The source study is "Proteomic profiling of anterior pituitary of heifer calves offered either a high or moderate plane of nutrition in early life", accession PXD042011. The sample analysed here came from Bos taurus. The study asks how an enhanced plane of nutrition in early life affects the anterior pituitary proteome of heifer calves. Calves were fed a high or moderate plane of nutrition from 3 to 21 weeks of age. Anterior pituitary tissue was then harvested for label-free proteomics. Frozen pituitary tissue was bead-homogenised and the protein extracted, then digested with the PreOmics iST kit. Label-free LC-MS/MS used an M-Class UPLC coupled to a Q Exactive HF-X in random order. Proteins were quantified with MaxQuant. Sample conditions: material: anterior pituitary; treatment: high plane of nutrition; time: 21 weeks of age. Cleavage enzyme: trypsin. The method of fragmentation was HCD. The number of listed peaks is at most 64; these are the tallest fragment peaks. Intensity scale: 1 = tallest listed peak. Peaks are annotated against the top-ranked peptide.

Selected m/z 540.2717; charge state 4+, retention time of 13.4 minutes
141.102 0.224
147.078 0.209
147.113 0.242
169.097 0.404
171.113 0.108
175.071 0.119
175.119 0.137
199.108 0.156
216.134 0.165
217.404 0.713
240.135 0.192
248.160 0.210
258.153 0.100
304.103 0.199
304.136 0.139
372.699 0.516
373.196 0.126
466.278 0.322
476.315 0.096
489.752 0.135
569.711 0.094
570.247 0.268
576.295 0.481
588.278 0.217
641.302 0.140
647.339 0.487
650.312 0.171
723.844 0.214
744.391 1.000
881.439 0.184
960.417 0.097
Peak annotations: y(1) +K at 147.113; y(2) +T at 248.160; y(5) +AQE at 576.295; y(6) +A at 647.339; y(7) +P at 744.391; y(7)++ at 372.699; b(2) +SK at 216.134; b(12)++ at 588.278; b(2)-NH3 at 199.108; int AP-CO at 141.102; int AP at 169.097; int APA at 240.135
Ranking:
#1 SKEGGDATKTEAPAAPAAQETK - fairly high, 90%
PTMs: none
Chemical formula: C89H148N26O36
Precursor error: +1.3 ppm
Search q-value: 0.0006
Protein's organism: Bos taurus